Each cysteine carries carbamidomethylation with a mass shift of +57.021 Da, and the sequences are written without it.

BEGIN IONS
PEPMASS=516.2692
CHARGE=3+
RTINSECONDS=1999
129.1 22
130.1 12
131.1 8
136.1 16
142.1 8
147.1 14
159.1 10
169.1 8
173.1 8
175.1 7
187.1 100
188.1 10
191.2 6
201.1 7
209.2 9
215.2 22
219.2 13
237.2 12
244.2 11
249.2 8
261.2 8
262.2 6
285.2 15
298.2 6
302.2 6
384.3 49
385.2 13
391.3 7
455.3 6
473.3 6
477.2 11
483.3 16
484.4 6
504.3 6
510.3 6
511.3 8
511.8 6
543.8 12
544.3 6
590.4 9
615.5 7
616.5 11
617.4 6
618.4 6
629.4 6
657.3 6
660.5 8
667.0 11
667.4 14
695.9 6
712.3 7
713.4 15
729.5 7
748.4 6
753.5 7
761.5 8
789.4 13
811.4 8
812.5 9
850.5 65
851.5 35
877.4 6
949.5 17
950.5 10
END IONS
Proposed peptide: DVVFHVPYLNSEK
How sure: 0.99
Modifications: none
Molecular formula: C72H107N17O21
Precursor mass error: +2.0 ppm
Cleavages seen: 8 of 12
From protein: Zinc/iron-chelating domain-containing protein (Nmar_0357, A9A469)
Protein positions: 43-55
Taxon: Nitrosopumilus maritimus
Order not fixed by the main ion series: D1-V2, V3-F4, N10-E12
Ions assigned:
187.1 a2
850.5 y7
851.5 y7 iso1
129.1 y1-H2O
215.2 b2
949.5 y8
136.1 immonium Y
147.1 y1
543.8 y9++
667.0 y11++
477.2 y4
950.5 y8 iso1
590.4 y5
753.5 y6

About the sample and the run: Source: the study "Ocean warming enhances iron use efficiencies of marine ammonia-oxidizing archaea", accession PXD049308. Taxonomy: Nitrosopumilus maritimus SCM1. Sample conditions: strain: SCM1; material: whole cells; medium: trace metal clean medium with 1 mM ammonia. Cleavage enzyme: trypsin. For these measurements the instrument was Orbitrap Fusion. MS2 resolution: low (0.5 m/z tolerance).